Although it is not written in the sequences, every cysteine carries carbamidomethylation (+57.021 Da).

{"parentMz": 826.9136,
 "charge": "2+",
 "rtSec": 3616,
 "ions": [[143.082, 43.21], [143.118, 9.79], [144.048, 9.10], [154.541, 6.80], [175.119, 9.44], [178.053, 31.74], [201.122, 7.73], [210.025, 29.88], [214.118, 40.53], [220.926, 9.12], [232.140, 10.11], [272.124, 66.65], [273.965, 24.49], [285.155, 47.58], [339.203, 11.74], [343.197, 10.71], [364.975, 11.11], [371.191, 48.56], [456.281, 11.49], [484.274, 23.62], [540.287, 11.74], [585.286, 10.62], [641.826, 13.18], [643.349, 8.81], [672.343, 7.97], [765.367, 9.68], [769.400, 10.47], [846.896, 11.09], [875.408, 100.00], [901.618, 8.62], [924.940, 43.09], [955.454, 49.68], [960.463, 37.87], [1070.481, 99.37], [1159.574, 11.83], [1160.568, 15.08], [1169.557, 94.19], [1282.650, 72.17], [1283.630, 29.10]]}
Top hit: AAEVLVDGEQTHEVR
ID confidence: near certain, 99%
Also possible: none
Modifications: none; Chemical formula: C69H113N21O26; Monoisotopic mass: 1651.8166 Da; Precursor error: -2.4 ppm; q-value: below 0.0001; Protein's organism: Pseudomonas aeruginosa; Residues the ladder does not order: G8-E9, Q10-T11, H12-V14
Peak identities: 175.119 y1, 540.287 y4, 769.400 y6, 955.454 y8, 1070.481 y9, 1169.557 y10, 585.286 y10++, 1282.650 y11, 641.826 y11++, 143.082 b2, 272.124 b3, 371.191 b4, 484.274 b5, 343.197 a4, 456.281 a5

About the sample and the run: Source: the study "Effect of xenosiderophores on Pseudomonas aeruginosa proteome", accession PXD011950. Source organism: Pseudomonas aeruginosa PAO1. Experimental condition: strain: PAO1; material: cell lysate; medium: iron-starvation medium. The protease used was trypsin. The experiment used Q Exactive as its mass spectrometer.